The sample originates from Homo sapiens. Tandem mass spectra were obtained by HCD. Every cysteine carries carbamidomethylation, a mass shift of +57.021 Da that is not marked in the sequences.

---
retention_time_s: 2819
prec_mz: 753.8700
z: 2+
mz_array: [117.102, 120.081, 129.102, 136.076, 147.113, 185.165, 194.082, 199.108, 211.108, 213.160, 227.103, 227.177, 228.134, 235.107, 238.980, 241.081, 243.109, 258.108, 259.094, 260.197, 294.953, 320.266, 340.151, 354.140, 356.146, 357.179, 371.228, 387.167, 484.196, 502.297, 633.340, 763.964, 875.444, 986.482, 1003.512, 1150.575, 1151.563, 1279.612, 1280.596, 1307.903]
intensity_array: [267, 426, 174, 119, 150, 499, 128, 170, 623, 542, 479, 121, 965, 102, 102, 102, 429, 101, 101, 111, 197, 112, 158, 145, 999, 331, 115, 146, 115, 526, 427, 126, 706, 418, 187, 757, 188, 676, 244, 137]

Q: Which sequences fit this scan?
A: VQEFQNQMNQLK
Confidence: 0.99
Alternatives: none

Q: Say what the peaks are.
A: 147.113 [y1 +K]; 260.197 [y2 +L]; 502.297 [y4 +NQ]; 633.340 [y5 +M]; 875.444 [y7 +NQ]; 1003.512 [y8 +Q]; 1150.575 [y9 +F]; 1279.612 [y10 +E]; 228.134 [b2 +VQ]; 357.179 [b3 +E]; 129.102 [y1-H2O]; 371.228 [y3-NH3]; 986.482 [y8-NH3]; 211.108 [b2-NH3]; 340.151 [b3-NH3]; 243.109 [int. QN]; 258.108 [int. QE]; 120.081 [imm. F]

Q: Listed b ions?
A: b2 and b3.